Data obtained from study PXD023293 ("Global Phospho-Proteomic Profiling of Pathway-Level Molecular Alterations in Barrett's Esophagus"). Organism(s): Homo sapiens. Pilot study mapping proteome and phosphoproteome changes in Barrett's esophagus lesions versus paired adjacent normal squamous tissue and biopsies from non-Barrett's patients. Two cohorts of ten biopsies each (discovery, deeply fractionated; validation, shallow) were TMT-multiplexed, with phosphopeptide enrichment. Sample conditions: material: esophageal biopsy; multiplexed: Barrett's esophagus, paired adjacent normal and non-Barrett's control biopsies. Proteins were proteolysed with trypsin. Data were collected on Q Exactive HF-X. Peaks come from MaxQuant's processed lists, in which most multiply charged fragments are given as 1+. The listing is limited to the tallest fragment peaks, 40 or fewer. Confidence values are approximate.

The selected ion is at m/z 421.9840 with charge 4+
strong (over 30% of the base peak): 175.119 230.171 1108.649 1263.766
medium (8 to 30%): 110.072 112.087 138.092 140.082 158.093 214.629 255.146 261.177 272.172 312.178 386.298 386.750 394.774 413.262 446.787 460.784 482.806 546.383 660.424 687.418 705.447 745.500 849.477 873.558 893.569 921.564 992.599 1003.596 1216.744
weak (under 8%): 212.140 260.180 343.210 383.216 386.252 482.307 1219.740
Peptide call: [TMT6plex]-K[TMT6plex]ASAGEGDQAHR 80% or something else 20%
Peaks accounted for: 175.119 (y1), 312.178 (y2), 383.216 (y3), 745.500 (b3), 873.558 (b5), 158.093 (y1-NH3), 110.072 (Imm-H), 112.087 (Imm-R-NH3), 230.171 (cleaved tag)